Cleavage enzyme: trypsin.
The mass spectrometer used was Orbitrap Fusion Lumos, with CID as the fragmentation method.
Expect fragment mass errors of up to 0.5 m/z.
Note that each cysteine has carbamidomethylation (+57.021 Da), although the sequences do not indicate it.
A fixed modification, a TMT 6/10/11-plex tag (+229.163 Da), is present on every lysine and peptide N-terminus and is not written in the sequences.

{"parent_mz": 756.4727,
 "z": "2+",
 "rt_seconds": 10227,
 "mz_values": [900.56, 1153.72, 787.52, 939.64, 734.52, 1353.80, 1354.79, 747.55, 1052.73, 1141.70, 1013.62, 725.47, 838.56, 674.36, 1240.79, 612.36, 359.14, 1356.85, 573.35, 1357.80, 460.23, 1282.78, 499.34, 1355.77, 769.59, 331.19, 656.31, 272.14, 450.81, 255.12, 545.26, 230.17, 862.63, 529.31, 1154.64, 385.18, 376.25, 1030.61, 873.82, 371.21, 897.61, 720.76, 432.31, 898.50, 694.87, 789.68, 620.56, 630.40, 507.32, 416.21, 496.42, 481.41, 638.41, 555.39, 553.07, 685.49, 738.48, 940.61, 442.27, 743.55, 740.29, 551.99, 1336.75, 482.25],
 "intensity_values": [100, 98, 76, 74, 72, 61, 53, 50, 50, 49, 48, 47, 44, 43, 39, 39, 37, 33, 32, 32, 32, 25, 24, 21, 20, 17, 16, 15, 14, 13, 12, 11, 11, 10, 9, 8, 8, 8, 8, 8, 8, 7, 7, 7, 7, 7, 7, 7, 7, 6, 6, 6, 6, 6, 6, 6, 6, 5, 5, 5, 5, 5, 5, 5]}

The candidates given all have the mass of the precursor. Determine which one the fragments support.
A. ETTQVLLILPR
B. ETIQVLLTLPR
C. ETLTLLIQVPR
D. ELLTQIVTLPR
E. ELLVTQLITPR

Answer: C
The number of matched b and y ions is 7 for A, 9 for B, 18 for C, 5 for D and 4 for E.

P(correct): 99%
Ions assigned: 900.56 is b6; 1153.72 is y10; 787.52 is b5; 939.64 is y8; 747.55 is precursor-H2O++; 1052.73 is y9; 1141.70 is b8; 1013.62 is b7; 725.47 is y6; 838.56 is y7; 674.36 is b4; 1240.79 is b9; 612.36 is y5; 359.14 is b1; 573.35 is b3; 460.23 is b2; 499.34 is y4; 769.59 is b5-H2O; 331.19 is a1; 656.31 is b4-H2O; 272.14 is y2; 255.12 is y2-NH3; 545.26 is a3; 1154.64 is y10 iso1; 371.21 is y3; 432.31 is a2; 481.41 is y4-H2O; 555.39 is b3-H2O; 940.61 is y8 iso1; 442.27 is b2-H2O